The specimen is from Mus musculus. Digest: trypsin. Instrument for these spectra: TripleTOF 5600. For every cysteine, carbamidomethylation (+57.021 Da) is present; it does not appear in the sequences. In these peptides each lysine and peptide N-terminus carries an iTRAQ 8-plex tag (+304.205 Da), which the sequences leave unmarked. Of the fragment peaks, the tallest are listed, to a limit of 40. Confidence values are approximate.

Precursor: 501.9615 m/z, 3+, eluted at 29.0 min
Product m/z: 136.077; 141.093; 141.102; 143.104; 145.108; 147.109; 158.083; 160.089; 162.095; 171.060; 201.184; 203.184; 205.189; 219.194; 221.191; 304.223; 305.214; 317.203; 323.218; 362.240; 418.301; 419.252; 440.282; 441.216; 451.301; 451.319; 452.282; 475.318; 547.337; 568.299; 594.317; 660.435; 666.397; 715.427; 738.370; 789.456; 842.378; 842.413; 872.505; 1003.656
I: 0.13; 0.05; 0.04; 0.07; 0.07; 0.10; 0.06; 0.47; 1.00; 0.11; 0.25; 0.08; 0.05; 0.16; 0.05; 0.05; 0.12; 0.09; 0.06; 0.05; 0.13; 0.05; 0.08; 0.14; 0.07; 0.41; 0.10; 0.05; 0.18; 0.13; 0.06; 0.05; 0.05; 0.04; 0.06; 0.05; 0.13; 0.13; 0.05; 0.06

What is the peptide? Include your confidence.
IELETYK, probability 0.90

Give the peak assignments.
imm Y (136.077) | whole tag (305.214) | b1+ (418.301) | y1+ (451.319) | b2+ (547.337) | b3+ (660.435) | y3+ (715.427) | b4+ (789.456) | b5-H2O+ (872.505)

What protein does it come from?
Coiled-coil domain-containing protein 6 (Ccdc6, D3YZP9), residues 68 to 74.